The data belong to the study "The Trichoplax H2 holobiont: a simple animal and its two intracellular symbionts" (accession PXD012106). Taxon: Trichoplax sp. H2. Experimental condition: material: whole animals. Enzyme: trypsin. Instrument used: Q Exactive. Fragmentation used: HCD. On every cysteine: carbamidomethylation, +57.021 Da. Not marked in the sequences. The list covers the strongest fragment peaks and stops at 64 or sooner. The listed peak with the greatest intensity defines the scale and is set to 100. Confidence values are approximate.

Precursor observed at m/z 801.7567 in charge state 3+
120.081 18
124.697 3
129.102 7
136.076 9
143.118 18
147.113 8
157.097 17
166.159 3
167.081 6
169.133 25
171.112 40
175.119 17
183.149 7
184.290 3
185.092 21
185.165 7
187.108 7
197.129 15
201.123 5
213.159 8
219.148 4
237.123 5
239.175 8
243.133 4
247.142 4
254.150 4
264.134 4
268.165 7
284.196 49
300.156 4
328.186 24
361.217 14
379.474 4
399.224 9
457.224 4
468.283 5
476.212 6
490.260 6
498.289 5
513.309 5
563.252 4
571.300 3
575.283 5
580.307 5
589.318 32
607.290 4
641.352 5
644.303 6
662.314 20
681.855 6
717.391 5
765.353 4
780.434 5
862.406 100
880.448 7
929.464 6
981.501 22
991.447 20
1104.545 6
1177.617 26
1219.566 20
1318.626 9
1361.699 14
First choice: SPSQYVPIGLPSPVTYQVNTQK
Estimated probability: 99%
Other contenders: none
Modifications: none
Calculated mass: 2402.2482 Da
Precursor error: +0.0 ppm
Intensity explained: 32%
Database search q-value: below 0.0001
Source protein: Expressed protein (TRIADDRAFT_63795, B3RTA4)
Location: 113-134
Fragment ions:
147.113: y1+
490.260: y4+
717.391: y6+
880.448: y7+
981.501: y8+
1177.617: y10+
589.318: y10++
1361.699: y12+
185.092: b2+
563.252: b5+
662.314: b6+
929.464: b9+
129.102: y1-H2O+
237.123: y4-NH3++
580.307: y10-H2O++
167.081: b2-H2O+
644.303: b6-H2O+
157.097: a2+
268.165: internal-PIG
476.212: internal-PSQY
575.283: internal-PSQYV
136.076: immonium Y
Probably mixed in: AVLVDLEPGTMDSVR, 2+, precursor 801.42. Ions: b2+ 171.112, y1+ 175.119, b3+ 284.196, y3+ 361.217, b5+ 498.289, y5+ 607.290, y7+ 765.353, y8+ 862.406, y9+ 991.447, y11+ 1219.566, y12+ 1318.626